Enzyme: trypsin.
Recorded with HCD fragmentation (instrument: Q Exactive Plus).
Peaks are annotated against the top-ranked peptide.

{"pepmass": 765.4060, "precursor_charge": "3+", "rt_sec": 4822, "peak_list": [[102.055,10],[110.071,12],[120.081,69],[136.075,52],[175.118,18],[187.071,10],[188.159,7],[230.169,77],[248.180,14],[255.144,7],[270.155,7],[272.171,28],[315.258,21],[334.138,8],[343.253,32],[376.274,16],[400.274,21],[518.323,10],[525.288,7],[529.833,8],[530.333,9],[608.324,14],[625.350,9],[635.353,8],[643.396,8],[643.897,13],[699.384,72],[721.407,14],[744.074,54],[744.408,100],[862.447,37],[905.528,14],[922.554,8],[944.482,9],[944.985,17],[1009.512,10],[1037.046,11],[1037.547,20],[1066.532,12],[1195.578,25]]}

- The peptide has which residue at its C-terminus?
  R = arginine.

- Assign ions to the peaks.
  y1 +R	175.12
y2 +P	272.17
b1 +(tmt)-L	343.25
b2 +G	400.27
b5 +PSD	699.38
b6 +Y	862.45
b7 +F	1009.51
b8 +G	1066.53
b9 +E	1195.58
y2-NH3	255.14
y4-NH3	525.29
y5-CH4SO	625.35
y8-CH4SO	922.55
a1	315.26
precursor-CH4SO+++	744.07
int GE	187.07
int FGE	334.14
immonium E	102.06
immonium F	120.08
immonium Y	136.08
tag ion	230.17
precursor-CH4SO+++ isotope	744.41

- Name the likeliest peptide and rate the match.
  (tmt)-LGPSDYFGEIALLM(ox)NRPR 99%

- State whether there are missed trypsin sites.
  It has none.